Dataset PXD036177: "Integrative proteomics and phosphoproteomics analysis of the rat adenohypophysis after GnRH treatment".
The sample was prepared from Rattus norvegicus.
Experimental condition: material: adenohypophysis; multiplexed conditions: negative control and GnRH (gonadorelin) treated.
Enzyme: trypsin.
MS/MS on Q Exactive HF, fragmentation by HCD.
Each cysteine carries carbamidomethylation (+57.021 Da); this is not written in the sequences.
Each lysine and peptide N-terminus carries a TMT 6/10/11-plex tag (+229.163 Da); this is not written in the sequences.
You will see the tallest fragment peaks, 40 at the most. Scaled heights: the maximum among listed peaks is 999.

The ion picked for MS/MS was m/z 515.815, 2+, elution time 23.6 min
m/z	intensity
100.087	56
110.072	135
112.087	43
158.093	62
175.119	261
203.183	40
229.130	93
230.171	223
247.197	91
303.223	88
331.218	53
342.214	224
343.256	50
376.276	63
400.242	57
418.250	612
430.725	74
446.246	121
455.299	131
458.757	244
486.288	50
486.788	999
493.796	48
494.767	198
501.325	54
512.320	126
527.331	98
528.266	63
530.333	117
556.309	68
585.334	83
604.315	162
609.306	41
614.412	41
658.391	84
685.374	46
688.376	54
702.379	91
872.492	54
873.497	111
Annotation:
- 175.119: y1 +R
- 688.376: y6
- 343.256: b1 +L
- 501.325: b3 +AS
- 614.412: b4 +L
- 158.093: y1-NH3
- 112.087: R-NH3 immonium
- 230.171: tag ion
Likeliest peptide: LASLNQR (confidence 90%)
Molecular formula: C41[13C]4H80N13[15N]O13; Matched intensity: 15%; Cleavages seen: 4 of 6; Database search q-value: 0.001; Species: Rattus norvegicus; Order not shown by the fragments: A2-S3, N5-Q6